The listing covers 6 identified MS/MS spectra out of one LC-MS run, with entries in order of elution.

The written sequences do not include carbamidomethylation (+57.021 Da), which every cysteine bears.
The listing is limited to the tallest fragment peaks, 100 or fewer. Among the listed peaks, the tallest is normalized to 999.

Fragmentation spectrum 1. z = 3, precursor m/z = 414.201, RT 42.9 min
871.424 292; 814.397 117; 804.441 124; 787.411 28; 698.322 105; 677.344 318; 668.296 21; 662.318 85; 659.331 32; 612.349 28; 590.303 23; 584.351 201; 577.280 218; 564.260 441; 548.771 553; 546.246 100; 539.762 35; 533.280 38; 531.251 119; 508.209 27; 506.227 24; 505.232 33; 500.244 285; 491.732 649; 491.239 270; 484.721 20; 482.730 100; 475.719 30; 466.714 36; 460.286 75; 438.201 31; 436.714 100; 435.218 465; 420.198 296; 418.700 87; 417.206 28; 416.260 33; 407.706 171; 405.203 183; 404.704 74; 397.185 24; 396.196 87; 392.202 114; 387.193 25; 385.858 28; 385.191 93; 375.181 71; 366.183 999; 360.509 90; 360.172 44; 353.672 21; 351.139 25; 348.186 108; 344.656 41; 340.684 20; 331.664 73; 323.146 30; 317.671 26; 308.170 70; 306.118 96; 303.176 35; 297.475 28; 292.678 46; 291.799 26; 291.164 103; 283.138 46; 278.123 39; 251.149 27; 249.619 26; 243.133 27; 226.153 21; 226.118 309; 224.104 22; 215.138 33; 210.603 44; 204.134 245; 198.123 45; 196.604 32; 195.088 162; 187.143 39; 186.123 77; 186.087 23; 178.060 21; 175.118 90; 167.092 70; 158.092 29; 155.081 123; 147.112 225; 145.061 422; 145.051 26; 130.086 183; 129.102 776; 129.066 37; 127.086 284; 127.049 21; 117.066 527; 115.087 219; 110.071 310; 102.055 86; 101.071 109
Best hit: SGPQGHLESGSGK, 0.99
Fragment ions: 101.071 -> immonium Q | 102.055 -> immonium E | 110.071 -> immonium H | 117.066 -> a2 | 127.049 -> b2-H2O | 127.086 -> int(GP-CO) | 129.102 -> y1-H2O | 130.086 -> y1-NH3 | 145.061 -> b2 | 147.112 -> y1 | 155.081 -> int(GP) | 158.092 -> int(QG-CO) | 167.092 -> int(GH-CO) | 186.087 -> int(QG) | 186.123 -> y2-H2O | 195.088 -> int(GH) | 198.123 -> int(PQ-CO) | 204.134 -> y2 | 215.138 -> int(LE-CO) | 224.104 -> b3-H2O | 226.118 -> int(PQ) | 243.133 -> int(LE) | 251.149 -> int(HL) | 283.138 -> int(GPQ) | 291.164 -> y3 | 308.170 -> int(GHL) | 323.146 -> int(QGH) | 348.186 -> y4 | 366.183 -> y11+++ | 385.191 -> y12+++ | 407.706 -> y8++ | 417.206 -> y5-H2O | 420.198 -> int(PQGH) | 435.218 -> y5 | 438.201 -> b9-H2O++ | 466.714 -> b10-H2O++ | 475.719 -> b10++ | 491.239 -> y10-H2O++ | 491.732 -> y10-NH3++ | 500.244 -> y10++ | 533.280 -> int(PQGHL) | 539.762 -> y11-H2O++ | 546.246 -> b6-H2O | 548.771 -> y11++ | 577.280 -> y12++ | 659.331 -> b7-H2O | 677.344 -> b7 | 814.397 -> y8 | 871.424 -> y9

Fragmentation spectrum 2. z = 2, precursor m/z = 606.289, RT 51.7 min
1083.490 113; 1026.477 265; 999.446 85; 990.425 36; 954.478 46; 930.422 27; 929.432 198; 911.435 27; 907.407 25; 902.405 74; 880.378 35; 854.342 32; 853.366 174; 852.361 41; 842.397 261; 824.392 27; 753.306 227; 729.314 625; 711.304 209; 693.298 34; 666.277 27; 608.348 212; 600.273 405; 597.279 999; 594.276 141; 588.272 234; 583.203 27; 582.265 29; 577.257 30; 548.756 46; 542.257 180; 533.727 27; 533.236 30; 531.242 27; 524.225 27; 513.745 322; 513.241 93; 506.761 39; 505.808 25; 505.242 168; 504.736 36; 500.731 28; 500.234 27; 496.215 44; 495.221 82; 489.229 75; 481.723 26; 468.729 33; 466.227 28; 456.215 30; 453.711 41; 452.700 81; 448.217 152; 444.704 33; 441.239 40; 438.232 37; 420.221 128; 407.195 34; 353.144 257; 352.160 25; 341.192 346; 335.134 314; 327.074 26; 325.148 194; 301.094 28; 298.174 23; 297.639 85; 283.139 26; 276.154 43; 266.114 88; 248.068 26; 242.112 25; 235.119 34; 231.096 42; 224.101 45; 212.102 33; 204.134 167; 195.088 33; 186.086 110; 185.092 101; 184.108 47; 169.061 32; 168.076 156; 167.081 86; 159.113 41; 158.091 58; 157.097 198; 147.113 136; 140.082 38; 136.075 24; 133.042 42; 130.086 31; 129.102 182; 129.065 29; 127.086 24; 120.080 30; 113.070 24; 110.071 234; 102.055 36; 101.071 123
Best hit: QGPSLESGDHGK, 0.99
Fragment ions: 101.071 -> a1 | 102.055 -> immonium E | 110.071 -> immonium H | 129.102 -> y1-H2O | 130.086 -> y1-NH3 | 147.113 -> y1 | 157.097 -> int(PS-CO) | 158.091 -> a2 | 167.081 -> int(PS-H2O) | 168.076 -> b2-H2O | 169.061 -> b2-NH3 | 185.092 -> int(PS) | 186.086 -> b2 | 195.088 -> int(HG) | 204.134 -> y2 | 224.101 -> int(GPS-H2O) | 242.112 -> int(GPS) | 266.114 -> b3-NH3 | 283.139 -> b3 | 298.174 -> int(PSL) | 341.192 -> y3 | 352.160 -> b4-H2O | 353.144 -> b4-NH3 | 456.215 -> y4 | 466.227 -> b5-NH3 | 496.215 -> y5-NH3 | 504.736 -> y10-H2O++ | 513.241 -> y5 | 513.745 -> y10++ | 524.225 -> b11-H2O++ | 533.236 -> b11++ | 542.257 -> y11++ | 582.265 -> y6-H2O | 597.279 -> parent-H2O++ | 600.273 -> y6 | 711.304 -> y7-H2O | 729.314 -> y7 | 824.392 -> y8-H2O | 842.397 -> y8 | 853.366 -> b9-H2O | 854.342 -> b9-NH3 | 929.432 -> y9 | 990.425 -> b10-H2O | 1026.477 -> y10 | 1083.490 -> y11

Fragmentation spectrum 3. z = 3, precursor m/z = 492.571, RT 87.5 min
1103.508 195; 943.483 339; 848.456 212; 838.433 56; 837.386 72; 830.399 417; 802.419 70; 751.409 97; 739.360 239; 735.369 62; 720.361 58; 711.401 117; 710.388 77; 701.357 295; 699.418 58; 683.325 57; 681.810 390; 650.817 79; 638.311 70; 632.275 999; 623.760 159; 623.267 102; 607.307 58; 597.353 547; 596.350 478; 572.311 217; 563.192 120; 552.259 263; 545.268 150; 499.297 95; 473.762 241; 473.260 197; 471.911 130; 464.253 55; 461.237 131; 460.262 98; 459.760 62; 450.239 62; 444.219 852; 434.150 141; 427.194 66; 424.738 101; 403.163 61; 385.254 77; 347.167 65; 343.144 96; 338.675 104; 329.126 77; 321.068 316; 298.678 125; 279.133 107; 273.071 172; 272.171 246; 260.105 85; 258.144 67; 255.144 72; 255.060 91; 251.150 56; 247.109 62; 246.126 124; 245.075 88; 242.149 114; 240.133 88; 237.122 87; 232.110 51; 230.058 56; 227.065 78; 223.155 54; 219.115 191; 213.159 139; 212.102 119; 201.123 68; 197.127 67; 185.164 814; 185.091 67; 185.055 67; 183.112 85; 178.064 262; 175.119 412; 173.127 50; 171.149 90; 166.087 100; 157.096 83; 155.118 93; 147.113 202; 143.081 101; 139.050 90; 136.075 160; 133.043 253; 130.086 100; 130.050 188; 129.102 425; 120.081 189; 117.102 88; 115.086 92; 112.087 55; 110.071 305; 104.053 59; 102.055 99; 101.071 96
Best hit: IVCCLEEKPGDR, 0.99
Fragment ions: 102.055 -> immonium E | 112.087 -> immonium R-NH3 | 133.043 -> immonium C(cam) | 175.119 -> y1 | 185.164 -> a2 | 213.159 -> b2 | 347.167 -> y3 | 403.163 -> int(CLE) | 427.194 -> y4-NH3 | 434.150 -> int(CCL) | 444.219 -> y4 | 552.259 -> y9++ | 563.192 -> int(CCLE) | 572.311 -> y5 | 623.267 -> y10-H2O++ | 623.760 -> y10-NH3++ | 632.275 -> y10++ | 681.810 -> y11++ | 701.357 -> y6 | 830.399 -> y7 | 943.483 -> y8 | 1103.508 -> y9

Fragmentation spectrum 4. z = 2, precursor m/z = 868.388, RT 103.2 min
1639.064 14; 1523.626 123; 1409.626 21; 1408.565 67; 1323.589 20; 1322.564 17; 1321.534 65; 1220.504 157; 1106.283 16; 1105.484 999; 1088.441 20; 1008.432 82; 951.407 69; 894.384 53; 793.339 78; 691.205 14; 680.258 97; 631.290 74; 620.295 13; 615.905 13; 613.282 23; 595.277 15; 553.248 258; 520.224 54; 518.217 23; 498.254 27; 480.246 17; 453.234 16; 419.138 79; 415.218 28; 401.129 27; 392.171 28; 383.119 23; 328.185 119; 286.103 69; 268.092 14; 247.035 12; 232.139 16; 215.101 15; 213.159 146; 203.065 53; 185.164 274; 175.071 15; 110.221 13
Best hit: IVDSTDPGGTLCQCGR, 0.99
Fragment ions: 175.071 -> int(DS-CO) | 185.164 -> a2 | 203.065 -> int(DS) | 213.159 -> b2 | 215.101 -> int(VD) | 232.139 -> y2 | 328.185 -> b3 | 392.171 -> y3 | 415.218 -> b4 | 419.138 -> int(DSTD) | 498.254 -> b5-H2O | 520.224 -> y4 | 553.248 -> y10++ | 613.282 -> b6-H2O | 631.290 -> b6 | 680.258 -> y5 | 793.339 -> y6 | 894.384 -> y7 | 951.407 -> y8 | 1008.432 -> y9 | 1105.484 -> y10 | 1220.504 -> y11 | 1523.626 -> y14

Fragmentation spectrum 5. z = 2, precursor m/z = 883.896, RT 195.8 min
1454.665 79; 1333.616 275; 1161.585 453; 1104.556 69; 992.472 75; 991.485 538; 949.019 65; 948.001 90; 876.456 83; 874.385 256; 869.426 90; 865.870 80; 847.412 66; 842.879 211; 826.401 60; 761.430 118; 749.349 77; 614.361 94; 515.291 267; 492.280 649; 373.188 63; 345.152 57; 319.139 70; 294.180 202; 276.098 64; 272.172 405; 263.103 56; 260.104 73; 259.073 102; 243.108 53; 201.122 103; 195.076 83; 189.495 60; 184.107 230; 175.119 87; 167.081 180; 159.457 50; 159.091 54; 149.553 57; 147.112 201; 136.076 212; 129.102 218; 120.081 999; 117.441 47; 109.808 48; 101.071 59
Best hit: GDFNGDGIDDFVSGVPR, 0.90
Fragment ions: 120.081 -> immonium F | 175.119 -> y1 | 263.103 -> int(DF) | 272.172 -> y2 | 319.139 -> int(FNG) | 515.291 -> y5 | 614.361 -> y6 | 761.430 -> y7 | 876.456 -> y8 | 991.485 -> y9 | 1104.556 -> y10 | 1161.585 -> y11

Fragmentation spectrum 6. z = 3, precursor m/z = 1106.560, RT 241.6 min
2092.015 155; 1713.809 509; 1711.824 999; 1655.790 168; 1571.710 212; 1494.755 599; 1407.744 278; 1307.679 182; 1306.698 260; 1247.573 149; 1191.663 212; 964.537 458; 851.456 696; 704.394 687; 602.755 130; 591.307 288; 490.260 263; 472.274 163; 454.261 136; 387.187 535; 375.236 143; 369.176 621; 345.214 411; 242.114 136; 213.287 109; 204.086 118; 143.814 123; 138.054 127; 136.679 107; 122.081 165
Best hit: KVESESYRKIADSIGCSTN(deam)NILFLTDVTR, 0.85
Fragment ions: 375.236 -> y3 | 387.187 -> int(IADS) | 490.260 -> y4 | 591.307 -> y5 | 704.394 -> y6 | 851.456 -> y7 | 964.537 -> y8 | 1191.663 -> y10 | 1306.698 -> y11 | 1407.744 -> y12 | 1494.755 -> y13 | 1711.824 -> y15

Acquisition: organism=Homo sapiens. The sample: fraction: 02. Fragmentation: HCD.